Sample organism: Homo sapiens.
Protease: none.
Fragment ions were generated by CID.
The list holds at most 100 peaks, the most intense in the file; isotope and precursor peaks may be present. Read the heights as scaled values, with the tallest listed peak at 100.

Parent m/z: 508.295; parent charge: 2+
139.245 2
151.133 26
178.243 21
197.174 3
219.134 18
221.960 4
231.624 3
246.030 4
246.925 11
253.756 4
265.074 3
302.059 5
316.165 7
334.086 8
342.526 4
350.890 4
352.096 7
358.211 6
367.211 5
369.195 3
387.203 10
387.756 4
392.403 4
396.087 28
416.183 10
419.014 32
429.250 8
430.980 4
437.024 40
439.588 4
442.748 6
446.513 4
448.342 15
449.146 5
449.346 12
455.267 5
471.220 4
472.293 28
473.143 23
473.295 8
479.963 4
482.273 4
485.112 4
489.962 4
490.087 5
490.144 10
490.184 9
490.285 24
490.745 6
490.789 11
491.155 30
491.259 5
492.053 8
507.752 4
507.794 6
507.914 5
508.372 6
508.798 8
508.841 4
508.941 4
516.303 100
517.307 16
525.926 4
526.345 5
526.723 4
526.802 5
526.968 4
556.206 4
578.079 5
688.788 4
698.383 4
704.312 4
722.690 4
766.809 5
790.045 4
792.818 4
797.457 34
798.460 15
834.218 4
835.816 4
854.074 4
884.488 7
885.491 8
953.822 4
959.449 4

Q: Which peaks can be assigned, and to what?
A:
* 219.134 = y2
* 316.165 = b3
* 369.195 = b4-18
* 387.203 = b4
* 429.250 = PFAL internal
* 482.273 = b5-18
* 516.303 = y5
* 517.307 = y5 isotope
* 698.383 = b7
* 797.457 = b8
* 798.460 = b8 isotope
* 884.488 = b9

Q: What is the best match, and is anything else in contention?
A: APFALPTVSL
Est. probability: 0.99

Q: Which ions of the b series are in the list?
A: b3, b4, b7, b8 and b9.

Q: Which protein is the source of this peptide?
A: Histone deacetylase 7 (HDAC7, Q8WUI4), residues 241 to 250.

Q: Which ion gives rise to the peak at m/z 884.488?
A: That's b9 at m/z 884.488, in other words the first 9 residues (APFALPTVS), charge 1+.

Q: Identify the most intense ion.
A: The peak at m/z 516.303 is the ion y5, which here means the last 5 residues (PTVSL), charge 1+.